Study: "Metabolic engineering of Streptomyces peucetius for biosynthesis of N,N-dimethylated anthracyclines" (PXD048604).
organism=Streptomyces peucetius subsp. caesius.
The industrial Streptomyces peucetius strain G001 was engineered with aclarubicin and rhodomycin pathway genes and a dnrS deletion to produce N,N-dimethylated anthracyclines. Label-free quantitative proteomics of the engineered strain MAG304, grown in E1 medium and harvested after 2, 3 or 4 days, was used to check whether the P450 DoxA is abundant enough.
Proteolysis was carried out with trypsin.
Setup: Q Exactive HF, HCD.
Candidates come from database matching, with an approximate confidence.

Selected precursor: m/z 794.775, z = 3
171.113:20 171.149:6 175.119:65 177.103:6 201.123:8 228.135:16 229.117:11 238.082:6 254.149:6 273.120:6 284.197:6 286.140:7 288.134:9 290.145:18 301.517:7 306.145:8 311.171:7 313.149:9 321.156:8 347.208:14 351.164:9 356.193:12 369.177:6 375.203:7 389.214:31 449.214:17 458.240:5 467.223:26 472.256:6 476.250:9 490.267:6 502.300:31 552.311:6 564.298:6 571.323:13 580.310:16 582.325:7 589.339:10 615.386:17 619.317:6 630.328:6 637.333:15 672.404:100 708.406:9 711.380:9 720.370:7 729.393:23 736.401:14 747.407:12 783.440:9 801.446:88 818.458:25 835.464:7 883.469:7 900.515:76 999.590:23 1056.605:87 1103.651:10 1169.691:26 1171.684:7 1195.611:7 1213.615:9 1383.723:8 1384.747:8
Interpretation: AVGFTLGTPGPSQLGVVEGLLVDR (highly likely); alternatively AVGFTLGTPGPSQLGVVEGILVDR (less likely)
PTMs: none; Calculated mass: 2381.2955 Da; Bond coverage: 17 of 23; Precursor neutral mass: 2381.303 Da; Residues the ladder does not order: A1-V2, G7-T8, P9-Q13
Fragment assignments for the first candidate: {"b2": 171.113, "y1": 175.119, "internal VE-CO": 201.123, "b3": 228.135, "internal VE": 229.117, "y2-NH3": 273.120, "internal GLL": 284.197, "internal VEG": 286.140, "internal GFT-H2O": 288.134, "y2": 290.145, "internal GFT": 306.145, "internal PSQ": 313.149, "a4": 347.208, "b4": 375.203, "y3": 389.214, "b5-H2O": 458.240, "internal PGPSQ": 467.223, "b5": 476.250, "y4": 502.300, "b6-H2O": 571.323, "internal PGPSQL": 580.310, "internal PSQLGV": 582.325, "b6": 589.339, "y5": 615.386, "y6": 672.404, "b8-H2O": 729.393, "b8": 747.407, "y7-H2O": 783.440, "y7": 801.446, "y16++": 818.458, "b10-H2O": 883.469, "y8": 900.515, "y9": 999.590, "y10": 1056.605, "y11": 1169.691, "b13-H2O": 1195.611, "b13": 1213.615, "b15": 1383.723}